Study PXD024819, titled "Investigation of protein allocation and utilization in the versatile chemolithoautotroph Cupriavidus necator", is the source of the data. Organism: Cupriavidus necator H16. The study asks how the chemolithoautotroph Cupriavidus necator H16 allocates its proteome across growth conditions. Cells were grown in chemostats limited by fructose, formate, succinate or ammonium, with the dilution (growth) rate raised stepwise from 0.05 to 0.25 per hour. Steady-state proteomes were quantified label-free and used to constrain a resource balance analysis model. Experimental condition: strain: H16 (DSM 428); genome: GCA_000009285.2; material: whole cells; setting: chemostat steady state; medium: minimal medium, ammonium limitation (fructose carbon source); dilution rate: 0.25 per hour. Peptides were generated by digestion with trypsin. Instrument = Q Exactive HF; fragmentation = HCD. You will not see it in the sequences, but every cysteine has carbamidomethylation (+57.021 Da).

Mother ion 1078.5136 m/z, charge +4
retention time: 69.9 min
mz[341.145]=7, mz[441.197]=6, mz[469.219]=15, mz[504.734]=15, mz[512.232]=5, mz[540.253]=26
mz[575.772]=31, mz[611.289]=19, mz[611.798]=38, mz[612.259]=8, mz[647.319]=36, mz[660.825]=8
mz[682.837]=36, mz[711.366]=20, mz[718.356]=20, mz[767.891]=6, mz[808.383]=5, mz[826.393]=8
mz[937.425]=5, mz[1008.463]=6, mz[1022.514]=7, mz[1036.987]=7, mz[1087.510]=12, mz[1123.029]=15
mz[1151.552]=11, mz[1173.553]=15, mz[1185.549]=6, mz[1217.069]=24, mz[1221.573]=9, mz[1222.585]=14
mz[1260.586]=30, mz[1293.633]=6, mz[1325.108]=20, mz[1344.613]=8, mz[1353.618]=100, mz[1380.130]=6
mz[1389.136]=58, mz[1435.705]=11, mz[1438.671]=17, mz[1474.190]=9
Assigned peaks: 469.219 = y3 +MYR, 1185.549 = y9, 1036.987 = y16^2, 1087.510 = y17^2 +T, 1123.029 = y18^2 +A, 1173.553 = y19^2 +T, 1217.069 = y20^2 +S, 1260.586 = y21^2 +S, 1325.108 = y22^2 +E, 1353.618 = y23^2 +G, 1389.136 = y24^2 +A, 1438.671 = y25^2 +V, 1474.190 = y26^2 +A, 711.366 = b7, 826.393 = b8 +D, 1022.514 = b10 +PV, 1151.552 = b11 +E, 1222.585 = b12 +A, 1293.633 = b13 +A, 1435.705 = b15 +AA, 1344.613 = y23-H2O^2, 1380.130 = y24-H2O^2, 808.383 = b8-H2O, 341.145 = internal PQD, 441.197 = internal DPVE, 612.259 = internal PQDGVD
Peptide call: ITPQDGVDPVEAAAAVAGESSTATWTVVWTDRLTACDMYR
Match confidence: good, 90%
Alternatives: n/a
Precursor mass error: -0.2 ppm | Share of listed intensity explained: 63% | Backbone bonds with an ion: 19 of 39 | Precursor neutral mass: 4310.025 Da